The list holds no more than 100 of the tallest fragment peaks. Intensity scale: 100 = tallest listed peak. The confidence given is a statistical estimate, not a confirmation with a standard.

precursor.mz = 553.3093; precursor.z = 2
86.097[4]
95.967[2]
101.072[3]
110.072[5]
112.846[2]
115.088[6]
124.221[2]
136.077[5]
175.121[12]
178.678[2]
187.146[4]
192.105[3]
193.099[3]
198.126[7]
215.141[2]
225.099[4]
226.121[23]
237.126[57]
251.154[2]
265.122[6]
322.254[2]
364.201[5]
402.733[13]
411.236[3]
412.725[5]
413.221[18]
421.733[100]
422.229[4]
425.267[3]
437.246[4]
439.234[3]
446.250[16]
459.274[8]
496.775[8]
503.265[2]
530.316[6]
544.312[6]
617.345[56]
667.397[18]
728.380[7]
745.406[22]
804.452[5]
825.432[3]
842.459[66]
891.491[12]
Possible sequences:
1) LTSHLELHR - 0.99
Modified residues: none
Molecular formula: C48H80N16O14
Calculated monoisotopic mass: 1104.6040 Da
Bonds covered: 6 of 8
Species: Arabidopsis thaliana
Stretches of unproven order: L5-E6, L7-H8
Peak assignments:
86.097: L/I immonium
110.072: H immonium
175.121: y1
187.146: a2
215.141: b2
402.733: y6(2+)
425.267: y3
437.246: y7-H2O(2+)
439.234: b4
446.250: y7(2+)
496.775: y8(2+)
544.312: prec-H2O(2+)
667.397: y5
804.452: y6
891.491: y7
Likely also present: TYPQSAGNIR [z=2] - b2 265.122, y4 459.274, y6 617.345, y7 745.406, y8 842.459

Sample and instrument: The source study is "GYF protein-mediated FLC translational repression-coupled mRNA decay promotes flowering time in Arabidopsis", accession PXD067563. Origin (species): Arabidopsis thaliana. Seedling protein extract pulled down with GFP-Trap agarose, on-bead trypsin digestion, C18 ZipTip desalting, LC-MS/MS on Orbitrap Eclipse. Sample details: material: seedlings; time: 1 week old; genotype: wild type; treatment: GFP-Trap pull-down; extract: GFP-Trap immunoprecipitate, on-bead digest. Proteins were digested with trypsin. Acquisition: HCD on Orbitrap Eclipse.